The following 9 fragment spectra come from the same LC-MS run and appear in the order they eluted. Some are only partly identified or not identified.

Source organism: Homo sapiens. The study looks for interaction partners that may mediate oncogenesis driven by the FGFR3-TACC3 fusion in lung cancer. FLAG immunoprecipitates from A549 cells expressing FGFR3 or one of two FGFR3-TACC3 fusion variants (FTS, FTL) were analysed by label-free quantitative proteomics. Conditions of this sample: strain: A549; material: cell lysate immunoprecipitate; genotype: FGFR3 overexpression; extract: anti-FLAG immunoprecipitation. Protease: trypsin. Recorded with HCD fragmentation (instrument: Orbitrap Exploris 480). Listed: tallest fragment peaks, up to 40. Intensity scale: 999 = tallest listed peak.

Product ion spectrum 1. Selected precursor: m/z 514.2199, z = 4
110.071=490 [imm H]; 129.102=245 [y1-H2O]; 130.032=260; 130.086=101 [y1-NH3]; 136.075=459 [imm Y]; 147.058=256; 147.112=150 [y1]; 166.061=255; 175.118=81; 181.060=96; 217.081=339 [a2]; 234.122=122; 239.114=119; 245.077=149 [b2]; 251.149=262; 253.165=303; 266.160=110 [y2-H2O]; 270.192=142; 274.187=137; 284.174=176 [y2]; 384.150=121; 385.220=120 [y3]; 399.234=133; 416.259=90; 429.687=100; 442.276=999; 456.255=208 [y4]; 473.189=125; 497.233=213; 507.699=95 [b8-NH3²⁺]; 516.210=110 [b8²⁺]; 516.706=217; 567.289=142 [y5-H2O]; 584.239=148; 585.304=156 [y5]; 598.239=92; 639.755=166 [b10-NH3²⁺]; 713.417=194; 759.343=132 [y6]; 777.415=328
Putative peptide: DEYERHNSYTC[+71.0371]EATHK (prob. 90%)

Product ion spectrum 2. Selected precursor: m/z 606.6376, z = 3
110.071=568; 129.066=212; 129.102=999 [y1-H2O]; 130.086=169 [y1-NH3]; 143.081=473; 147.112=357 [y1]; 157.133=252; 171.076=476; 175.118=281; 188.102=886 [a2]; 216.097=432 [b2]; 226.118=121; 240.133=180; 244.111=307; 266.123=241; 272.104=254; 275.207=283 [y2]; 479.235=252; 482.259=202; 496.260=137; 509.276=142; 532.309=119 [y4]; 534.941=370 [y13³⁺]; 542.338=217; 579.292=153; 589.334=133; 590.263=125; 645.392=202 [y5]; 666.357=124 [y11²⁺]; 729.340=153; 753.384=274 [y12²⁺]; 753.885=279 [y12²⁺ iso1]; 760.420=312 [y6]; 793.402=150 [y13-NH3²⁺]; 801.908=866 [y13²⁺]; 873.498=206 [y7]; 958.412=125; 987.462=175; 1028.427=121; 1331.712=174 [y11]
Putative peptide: NTPC[+71.0371]SENKLDIQEKK (prob. 90%)

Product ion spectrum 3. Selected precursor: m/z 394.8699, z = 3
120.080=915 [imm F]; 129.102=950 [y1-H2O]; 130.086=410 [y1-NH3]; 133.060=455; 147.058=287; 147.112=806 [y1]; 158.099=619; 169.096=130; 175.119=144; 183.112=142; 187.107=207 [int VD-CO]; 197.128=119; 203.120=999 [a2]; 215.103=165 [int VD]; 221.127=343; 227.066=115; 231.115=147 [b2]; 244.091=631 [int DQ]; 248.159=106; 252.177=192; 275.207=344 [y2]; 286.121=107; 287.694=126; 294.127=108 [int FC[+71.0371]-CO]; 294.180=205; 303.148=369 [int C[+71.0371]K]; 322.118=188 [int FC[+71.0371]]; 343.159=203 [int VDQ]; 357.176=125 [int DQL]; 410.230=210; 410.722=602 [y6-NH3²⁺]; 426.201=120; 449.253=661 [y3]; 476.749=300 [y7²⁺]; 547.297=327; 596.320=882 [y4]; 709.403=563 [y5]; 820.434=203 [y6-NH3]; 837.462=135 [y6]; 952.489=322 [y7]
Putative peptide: MVDQLFC[+71.0371]KK (prob. 90%)

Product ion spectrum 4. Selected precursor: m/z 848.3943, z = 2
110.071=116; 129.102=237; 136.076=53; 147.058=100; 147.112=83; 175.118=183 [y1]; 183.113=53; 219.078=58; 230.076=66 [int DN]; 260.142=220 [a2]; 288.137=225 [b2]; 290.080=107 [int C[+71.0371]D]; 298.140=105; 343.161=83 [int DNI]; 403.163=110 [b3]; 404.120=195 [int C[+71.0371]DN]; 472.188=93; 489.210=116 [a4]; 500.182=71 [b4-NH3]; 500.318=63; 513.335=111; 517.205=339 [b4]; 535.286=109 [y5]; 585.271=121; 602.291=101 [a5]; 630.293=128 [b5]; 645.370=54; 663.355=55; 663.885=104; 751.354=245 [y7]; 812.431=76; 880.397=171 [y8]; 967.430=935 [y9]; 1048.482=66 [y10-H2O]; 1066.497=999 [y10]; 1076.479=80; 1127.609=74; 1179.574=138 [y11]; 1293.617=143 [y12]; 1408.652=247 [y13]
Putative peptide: LC[+71.0371]DNIVSESESTTAR (prob. 90%)

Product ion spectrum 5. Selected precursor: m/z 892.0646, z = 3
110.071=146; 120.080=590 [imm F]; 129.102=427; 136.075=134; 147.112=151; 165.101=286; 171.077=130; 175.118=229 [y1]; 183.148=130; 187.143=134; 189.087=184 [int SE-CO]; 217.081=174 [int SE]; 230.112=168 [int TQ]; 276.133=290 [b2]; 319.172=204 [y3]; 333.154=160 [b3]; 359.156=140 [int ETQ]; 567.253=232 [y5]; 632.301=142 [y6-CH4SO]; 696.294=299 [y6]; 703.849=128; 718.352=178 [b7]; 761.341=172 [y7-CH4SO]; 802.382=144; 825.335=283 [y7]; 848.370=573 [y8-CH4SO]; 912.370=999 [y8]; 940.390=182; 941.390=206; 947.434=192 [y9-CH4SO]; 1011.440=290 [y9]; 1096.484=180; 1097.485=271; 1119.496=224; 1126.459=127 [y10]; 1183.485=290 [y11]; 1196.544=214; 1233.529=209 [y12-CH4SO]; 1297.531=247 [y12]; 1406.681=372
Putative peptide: FQGASNLTLSETQNGDVSEETM[Oxidation]GSR (prob. 99%)
Chemical formula: C107H172N32O46S
Bonds covered: 13 of 24
Order taken from the database: F1-Q2, A4-L7, T8-Q13, T21-M22, G23-S24

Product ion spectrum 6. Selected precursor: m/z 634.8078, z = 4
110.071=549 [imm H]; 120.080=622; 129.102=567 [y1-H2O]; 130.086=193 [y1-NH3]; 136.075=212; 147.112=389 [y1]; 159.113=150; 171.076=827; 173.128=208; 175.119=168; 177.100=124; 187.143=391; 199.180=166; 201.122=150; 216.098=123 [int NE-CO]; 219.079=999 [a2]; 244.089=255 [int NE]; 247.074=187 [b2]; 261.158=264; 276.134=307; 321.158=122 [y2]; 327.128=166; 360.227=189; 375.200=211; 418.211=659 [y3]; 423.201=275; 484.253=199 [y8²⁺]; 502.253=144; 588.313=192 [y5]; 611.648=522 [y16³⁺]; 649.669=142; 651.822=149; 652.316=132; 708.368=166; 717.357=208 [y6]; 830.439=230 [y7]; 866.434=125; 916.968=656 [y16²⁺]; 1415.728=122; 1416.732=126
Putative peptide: DMNETLPGERPDTIHLEGLPC[+71.0371]K (prob. 90%)

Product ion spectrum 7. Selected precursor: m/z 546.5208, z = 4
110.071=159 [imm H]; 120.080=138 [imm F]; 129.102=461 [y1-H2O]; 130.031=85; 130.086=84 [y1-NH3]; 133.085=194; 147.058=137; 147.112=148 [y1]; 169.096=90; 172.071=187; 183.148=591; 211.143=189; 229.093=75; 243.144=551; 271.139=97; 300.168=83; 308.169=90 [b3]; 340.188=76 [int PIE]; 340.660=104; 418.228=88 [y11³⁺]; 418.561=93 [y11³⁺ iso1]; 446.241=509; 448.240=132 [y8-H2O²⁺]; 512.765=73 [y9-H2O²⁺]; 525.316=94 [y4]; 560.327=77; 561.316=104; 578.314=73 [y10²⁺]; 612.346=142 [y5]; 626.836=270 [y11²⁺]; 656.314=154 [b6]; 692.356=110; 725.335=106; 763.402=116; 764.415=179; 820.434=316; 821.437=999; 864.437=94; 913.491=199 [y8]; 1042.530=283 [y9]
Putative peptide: VAHSFNC[+71.0371]TPIEGMLSHQLK (prob. 90%)

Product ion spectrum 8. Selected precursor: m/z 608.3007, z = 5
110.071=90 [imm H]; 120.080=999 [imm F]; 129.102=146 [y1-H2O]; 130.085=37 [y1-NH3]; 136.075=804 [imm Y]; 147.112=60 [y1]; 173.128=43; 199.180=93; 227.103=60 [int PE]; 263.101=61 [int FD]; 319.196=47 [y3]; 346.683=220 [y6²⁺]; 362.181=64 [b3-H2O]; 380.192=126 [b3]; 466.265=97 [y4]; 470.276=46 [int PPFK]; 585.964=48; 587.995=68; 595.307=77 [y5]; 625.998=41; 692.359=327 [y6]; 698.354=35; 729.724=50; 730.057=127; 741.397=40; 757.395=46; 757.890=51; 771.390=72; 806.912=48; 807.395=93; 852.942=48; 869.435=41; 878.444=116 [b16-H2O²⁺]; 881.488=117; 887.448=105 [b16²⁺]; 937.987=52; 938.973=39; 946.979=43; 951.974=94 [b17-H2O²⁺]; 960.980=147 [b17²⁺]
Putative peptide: EIHPPFKPATGRPEDTFYFDPEFTAK (prob. 90%)
Chemical formula: C143H201N33O41
Bonds covered: 8 of 25
Order taken from the database: E1-H3, P4-T16, Y18-D20, T24-A25

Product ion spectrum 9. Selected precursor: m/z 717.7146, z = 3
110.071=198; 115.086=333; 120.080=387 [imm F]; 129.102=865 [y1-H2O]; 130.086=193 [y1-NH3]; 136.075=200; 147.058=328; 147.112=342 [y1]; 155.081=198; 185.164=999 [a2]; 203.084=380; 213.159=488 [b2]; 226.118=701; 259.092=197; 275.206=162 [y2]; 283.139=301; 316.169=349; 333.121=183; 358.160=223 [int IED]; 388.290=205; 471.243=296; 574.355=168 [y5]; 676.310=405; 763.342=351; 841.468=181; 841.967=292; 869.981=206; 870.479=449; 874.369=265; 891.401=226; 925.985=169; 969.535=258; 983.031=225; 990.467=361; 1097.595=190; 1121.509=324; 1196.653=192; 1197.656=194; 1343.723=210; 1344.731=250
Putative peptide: VIEDVAFAC[+71.0371]ALTSSVPTTKK (prob. 60%); alternatively another sequence or form (prob. 40%)